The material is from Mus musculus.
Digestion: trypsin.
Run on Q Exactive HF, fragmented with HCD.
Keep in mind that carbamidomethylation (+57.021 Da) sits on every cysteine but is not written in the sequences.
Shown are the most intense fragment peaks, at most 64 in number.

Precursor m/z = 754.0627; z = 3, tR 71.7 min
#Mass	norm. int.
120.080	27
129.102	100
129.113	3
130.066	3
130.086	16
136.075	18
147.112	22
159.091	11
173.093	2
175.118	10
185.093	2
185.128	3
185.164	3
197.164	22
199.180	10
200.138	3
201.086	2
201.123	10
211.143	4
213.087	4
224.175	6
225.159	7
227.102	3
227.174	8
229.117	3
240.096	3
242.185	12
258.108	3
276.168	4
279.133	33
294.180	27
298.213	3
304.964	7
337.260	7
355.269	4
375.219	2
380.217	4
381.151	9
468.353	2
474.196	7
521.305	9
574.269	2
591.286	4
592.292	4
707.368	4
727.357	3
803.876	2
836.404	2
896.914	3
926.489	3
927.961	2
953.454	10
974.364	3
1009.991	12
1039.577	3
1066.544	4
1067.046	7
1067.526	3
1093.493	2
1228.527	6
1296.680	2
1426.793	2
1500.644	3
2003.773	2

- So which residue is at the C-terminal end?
  Lysine, i.e. K.

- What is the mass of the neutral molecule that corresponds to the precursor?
  The value is 2259.166 Da, the product of (m/z − 1.00728) and 3.

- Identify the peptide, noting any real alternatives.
    KLILADREEVEQEADNIFK (confidence 0.99)

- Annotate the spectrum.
  120.080 = imm(F); 129.102 = y1-18; 129.113 = imm(R); 130.086 = y1-17; 147.112 = y1; 224.175 = b2-18; 225.159 = b2-17; 242.185 = b2; 276.168 = y2-18; 294.180 = y2; 298.213 = ILA internal; 337.260 = b3-18; 355.269 = b3; 468.353 = b4; 521.305 = y4; 707.368 = y6; 803.876 = y13^2+; 836.404 = y7; 896.914 = y15^2+; 953.454 = y16^2+; 1009.991 = y17^2+; 1066.544 = y18^2+; 1067.046 = y18^2+ M+1; 1093.493 = y9

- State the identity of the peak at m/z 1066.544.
  m/z 1066.544 is assigned as y18^2+, that is, the last 18 residues (LILADREEVEQEADNIFK), charge 2+.